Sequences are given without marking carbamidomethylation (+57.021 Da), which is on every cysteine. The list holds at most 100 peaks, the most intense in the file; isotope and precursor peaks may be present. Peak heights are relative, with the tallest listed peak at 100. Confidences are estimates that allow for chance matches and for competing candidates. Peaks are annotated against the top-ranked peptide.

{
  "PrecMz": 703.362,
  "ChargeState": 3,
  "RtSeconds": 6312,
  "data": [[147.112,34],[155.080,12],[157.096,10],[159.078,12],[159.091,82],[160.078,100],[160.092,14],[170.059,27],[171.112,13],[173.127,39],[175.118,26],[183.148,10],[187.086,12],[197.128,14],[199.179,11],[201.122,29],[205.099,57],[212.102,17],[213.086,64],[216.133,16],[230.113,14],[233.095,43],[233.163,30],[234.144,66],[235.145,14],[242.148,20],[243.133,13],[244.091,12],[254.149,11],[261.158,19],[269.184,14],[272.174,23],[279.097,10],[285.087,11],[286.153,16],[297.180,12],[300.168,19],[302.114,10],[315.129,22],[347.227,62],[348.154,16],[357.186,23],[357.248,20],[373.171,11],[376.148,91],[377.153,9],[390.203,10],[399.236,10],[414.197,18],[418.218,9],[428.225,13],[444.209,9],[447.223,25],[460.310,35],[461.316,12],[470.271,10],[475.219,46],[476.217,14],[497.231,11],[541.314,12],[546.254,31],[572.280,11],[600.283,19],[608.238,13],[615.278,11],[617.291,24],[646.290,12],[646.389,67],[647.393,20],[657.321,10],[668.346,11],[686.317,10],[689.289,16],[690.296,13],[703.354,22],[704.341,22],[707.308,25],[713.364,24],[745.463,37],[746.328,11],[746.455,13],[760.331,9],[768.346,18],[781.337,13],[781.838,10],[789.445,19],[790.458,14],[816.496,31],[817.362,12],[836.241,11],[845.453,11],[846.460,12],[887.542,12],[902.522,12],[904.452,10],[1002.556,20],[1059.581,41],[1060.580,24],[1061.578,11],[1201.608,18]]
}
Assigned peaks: 147.11: y1; 159.09: imm(W); 160.09: imm(W) isotope; 205.10: a2; 212.10: int(AAS-H2O); 216.13: y2-H2O; 230.11: int(AAS); 233.10: b2; 234.14: y2; 235.15: y2 isotope; 242.15: int(VAA); 244.09: int(GDA); 315.13: int(GDAA); 347.23: y3; 373.17: int(SLGD); 376.15: int(PDY); 377.15: int(PDY) isotope; 399.24: int(VWI); 428.23: int(AAVW); 460.31: y4; 461.32: y4 isotope; 475.22: int(PDYV); 546.25: int(PDYVA); 608.24: b5; 617.29: int(PDYVAA); 646.39: y5; 647.39: y5 isotope; 689.29: b6-H2O; 690.30: b6-H2O isotope; 707.31: b6; 745.46: y6; 760.33: b7-H2O; 816.50: y7; 887.54: y8; 1002.56: y9; 1059.58: y10; 1060.58: y10 isotope; 1061.58: y10 2nd isotope
Best hit: MTPDYVAASLGDAAVWILSK - 0.99
Calculated monoisotopic mass: 2107.0660 Da
Bond coverage: 13 of 19
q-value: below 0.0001
Source protein: lipopolysaccharide heptosyltransferase II (gmhB, A0A0K2GGF9)
Residues: 551-570
Organism: Nitrospira moscoviensis
Order not fixed by the main ion series: M1-T2, P3-Y5, A7-L10

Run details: The sample material stems from Nitrospira moscoviensis. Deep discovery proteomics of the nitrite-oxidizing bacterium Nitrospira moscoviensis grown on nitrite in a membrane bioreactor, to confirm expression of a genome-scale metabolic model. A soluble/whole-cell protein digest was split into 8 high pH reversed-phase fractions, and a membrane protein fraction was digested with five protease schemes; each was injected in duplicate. Experimental condition: run type: fraction series; strain: M-1; genome: NZ_CP011801.1; material: cells; medium: NOB mineral salts medium with nitrite; setting: membrane bioreactor, steady state; extract: soluble protein fraction, high pH reversed-phase fractionated; fraction: high pH fraction 8. enzyme=trypsin. These spectra were measured on Q Exactive.